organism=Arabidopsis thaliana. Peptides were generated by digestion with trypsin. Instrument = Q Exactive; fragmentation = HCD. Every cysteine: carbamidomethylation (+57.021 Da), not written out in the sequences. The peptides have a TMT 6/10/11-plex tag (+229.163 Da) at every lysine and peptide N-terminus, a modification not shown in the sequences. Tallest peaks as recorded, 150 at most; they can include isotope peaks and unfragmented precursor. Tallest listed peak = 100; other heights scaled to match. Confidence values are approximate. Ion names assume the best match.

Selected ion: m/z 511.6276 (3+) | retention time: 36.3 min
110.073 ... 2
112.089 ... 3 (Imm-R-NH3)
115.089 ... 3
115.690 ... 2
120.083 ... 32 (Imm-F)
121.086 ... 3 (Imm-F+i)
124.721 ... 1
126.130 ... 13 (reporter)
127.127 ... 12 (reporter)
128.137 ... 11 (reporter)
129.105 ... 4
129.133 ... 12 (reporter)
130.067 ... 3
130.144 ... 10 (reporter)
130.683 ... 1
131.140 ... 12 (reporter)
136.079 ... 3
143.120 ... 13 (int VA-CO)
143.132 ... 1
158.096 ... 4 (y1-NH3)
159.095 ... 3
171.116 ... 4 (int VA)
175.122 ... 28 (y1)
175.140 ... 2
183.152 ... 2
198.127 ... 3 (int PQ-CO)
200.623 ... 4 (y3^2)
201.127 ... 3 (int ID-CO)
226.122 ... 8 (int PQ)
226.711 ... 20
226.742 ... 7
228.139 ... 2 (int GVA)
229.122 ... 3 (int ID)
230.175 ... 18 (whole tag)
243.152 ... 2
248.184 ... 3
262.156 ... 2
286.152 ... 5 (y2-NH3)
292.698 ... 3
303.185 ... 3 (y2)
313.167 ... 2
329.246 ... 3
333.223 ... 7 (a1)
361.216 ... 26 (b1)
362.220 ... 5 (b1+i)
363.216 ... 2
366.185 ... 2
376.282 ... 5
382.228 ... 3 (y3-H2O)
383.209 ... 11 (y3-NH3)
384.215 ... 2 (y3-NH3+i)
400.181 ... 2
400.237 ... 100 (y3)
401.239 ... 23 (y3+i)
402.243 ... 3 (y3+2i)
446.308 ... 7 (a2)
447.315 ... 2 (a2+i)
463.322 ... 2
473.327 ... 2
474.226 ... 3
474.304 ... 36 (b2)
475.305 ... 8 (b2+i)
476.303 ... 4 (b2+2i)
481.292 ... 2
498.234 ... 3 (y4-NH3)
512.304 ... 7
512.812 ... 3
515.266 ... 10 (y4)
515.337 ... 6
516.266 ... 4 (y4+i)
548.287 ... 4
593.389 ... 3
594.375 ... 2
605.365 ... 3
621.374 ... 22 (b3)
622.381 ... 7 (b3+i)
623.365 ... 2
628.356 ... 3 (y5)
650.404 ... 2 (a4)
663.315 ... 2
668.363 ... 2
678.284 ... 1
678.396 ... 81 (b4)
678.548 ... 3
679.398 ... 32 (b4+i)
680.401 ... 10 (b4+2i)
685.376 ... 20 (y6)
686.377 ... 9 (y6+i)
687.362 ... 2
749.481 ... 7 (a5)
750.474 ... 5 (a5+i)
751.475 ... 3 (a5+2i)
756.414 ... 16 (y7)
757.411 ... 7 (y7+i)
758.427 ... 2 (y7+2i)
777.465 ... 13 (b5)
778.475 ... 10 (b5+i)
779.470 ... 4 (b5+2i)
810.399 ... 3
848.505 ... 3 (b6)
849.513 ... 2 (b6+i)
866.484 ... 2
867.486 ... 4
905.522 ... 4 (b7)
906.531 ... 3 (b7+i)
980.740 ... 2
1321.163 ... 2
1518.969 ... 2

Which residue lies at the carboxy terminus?
Arginine, written R.

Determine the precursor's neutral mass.
The m/z less the proton mass (1.00728), all multiplied by 3, is 1531.861 Da.

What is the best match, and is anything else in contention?
MIFGVAGIDPQR, very high